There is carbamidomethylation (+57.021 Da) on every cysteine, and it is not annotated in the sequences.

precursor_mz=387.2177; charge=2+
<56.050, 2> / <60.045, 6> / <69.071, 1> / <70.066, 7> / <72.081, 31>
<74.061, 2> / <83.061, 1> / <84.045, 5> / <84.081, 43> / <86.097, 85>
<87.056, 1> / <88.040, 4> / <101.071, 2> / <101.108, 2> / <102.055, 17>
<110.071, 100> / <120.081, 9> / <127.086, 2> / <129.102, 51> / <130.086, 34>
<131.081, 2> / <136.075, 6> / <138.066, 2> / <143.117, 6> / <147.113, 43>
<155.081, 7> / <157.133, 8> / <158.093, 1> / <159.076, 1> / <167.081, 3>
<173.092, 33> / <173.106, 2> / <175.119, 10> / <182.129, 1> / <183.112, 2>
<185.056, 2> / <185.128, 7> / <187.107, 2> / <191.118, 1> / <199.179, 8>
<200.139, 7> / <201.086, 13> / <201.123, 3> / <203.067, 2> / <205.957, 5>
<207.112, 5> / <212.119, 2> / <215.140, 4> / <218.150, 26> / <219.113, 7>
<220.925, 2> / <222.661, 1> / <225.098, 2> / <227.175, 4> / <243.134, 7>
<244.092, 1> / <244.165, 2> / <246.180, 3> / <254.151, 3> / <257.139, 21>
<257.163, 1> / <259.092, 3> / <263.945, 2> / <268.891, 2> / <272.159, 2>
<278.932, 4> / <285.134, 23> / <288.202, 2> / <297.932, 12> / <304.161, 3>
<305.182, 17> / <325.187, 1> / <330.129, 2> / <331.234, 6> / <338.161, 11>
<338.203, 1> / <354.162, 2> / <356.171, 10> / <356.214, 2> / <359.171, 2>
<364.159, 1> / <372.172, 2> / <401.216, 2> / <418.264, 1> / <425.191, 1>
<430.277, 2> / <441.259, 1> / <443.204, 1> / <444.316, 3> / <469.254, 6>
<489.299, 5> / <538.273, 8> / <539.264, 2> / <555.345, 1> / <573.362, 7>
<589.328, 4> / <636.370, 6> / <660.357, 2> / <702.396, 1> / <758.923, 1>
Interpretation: HFAISAK (confident, 99%)
Formula: C36H56N10O9; Matched intensity: 66%; Cleavages seen: 6 of 6; Precursor neutral mass: 772.421 Da; Residues whose order the peaks leave open: none
What each peak is: 147.113 y1, 218.150 y2, 305.182 y3, 418.264 y4, 489.299 y5, 636.370 y6, 285.134 b2, 356.171 b3, 469.254 b4, 129.102 y1-H2O, 130.086 y1-NH3, 200.139 y2-H2O, 201.123 y2-NH3, 338.161 b3-H2O, 538.273 b5-H2O, 257.139 a2, 441.259 a4, 131.081 int(SA-CO), 157.133 int(AI-CO), 159.076 int(SA), 185.128 int(AI), 191.118 int(FA-CO), 219.113 int(FA), 254.151 int(AIS-H2O), 272.159 int(AIS), 60.045 immonium S, 84.081 immonium K-NH3, 86.097 immonium L/I, 101.108 immonium K, 110.071 immonium H, 120.081 immonium F

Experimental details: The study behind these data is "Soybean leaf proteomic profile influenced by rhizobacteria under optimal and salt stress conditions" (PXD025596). The sample analysed here came from Glycine max. The sample: material: leaf; setting: growth chamber, vermiculite; time: 28 days after planting. The sample was digested using trypsin. Spectra were acquired on Q Exactive HF.